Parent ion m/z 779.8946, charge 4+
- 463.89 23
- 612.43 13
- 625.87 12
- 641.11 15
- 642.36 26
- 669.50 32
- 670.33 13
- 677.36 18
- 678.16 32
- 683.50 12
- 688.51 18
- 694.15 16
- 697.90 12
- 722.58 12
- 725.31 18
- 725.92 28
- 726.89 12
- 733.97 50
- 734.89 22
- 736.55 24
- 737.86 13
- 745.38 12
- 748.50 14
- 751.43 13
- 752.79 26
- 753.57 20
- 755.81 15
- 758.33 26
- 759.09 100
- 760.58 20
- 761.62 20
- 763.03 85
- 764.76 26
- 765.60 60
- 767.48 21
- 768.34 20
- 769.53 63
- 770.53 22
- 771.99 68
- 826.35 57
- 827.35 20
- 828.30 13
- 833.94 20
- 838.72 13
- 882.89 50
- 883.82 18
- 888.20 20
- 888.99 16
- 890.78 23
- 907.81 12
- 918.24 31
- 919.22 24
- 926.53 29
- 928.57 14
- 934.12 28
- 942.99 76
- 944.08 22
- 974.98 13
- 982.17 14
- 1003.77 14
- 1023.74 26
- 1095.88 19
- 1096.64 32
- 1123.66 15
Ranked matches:
#1 YKYPSHDYDIALAELSKPVPC(+57.02)TNAVHK 0.99
Modified residues: carbamidomethylation on C21 | Precursor mass error: +1.8 ppm | Matched intensity: 28% | Bond coverage: 9 of 26 | Protein: Transmembrane protease serine 11E (Tmprss11e, Q5S248) | Location: 269-295 | Taxon: Mus musculus | Measured neutral mass: 3115.549 Da | Stretches of unproven order: Y1-I10, K17-V19, P20-C21, T22-K27
Peak assignments:
669.50 → y6
670.33 → y6 M+1
677.36 → b11^2
725.92 → y13^2
733.97 → b12^2
758.33 → b6-H2O
769.53 → b13^2
826.35 → y15^2
833.94 → b14^2
882.89 → y16^2
890.78 → b15^2
918.24 → y17^2
926.53 → y8
934.12 → b16^2

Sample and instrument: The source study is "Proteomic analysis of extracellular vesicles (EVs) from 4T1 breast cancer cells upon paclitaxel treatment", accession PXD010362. Source species: Mus musculus. EVs isolated from conditioned EV-depleted medium by sequential ultracentrifugation; 17 µg protein digested in solution, StageTip desalted; nano-RP LC (Ultimate 3000) coupled to LTQ Orbitrap Elite, LC-MS/MS. Recorded for this sample: strain: 4T1; material: extracellular vesicles; treatment: vehicle (cremophor); time: 72 h; medium: EV-depleted medium with 5% FBS. Mass spectrometer used: LTQ Orbitrap Elite. Fragments were measured at unit resolution, so match them within 0.5 m/z.